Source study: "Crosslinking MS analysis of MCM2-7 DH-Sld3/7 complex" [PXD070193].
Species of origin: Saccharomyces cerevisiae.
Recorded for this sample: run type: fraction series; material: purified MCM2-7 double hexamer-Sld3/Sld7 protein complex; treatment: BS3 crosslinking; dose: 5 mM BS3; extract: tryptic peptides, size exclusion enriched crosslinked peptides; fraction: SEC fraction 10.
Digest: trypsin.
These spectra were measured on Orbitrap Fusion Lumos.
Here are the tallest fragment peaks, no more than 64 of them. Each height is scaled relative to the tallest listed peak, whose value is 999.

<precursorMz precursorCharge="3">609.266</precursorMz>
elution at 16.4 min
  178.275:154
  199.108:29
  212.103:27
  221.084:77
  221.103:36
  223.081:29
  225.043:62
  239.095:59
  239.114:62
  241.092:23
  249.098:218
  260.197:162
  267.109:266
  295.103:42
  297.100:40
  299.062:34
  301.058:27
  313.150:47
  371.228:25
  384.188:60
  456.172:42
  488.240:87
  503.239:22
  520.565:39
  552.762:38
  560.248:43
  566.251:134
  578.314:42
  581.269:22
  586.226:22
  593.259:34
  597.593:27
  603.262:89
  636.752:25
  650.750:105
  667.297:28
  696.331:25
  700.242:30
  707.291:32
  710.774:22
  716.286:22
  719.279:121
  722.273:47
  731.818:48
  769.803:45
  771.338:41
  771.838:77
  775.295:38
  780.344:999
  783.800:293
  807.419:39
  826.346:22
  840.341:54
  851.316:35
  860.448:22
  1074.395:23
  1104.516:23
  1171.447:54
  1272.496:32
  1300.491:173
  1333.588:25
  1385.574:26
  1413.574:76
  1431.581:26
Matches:
  [Acetyl]-SHPENDEDREGEELK [0.85]
Modified residues: acetylation on the N-terminus; Chemical formula: C73H112N22O33; Species: Saccharomyces cerevisiae; Stretches of unproven order: N5-D6, R9-E12
Peak assignments:
260.197,y2
860.448,y7
488.240,y8++
1104.516,y9
552.762,y9++
1333.588,y11
667.297,y11++
731.818,y12++
780.344,y13++
520.565,y13+++
566.251,y14+++
267.109,b2
722.273,b6
851.316,b7
719.279,b12++
783.800,b13++
840.341,b14++
371.228,y3-H2O
771.338,y13-H2O++
771.838,y13-NH3++
249.098,b2-H2O
239.114,a2
603.262,precursor-H2O+++
456.172,internal-PEND
700.242,internal-PENDED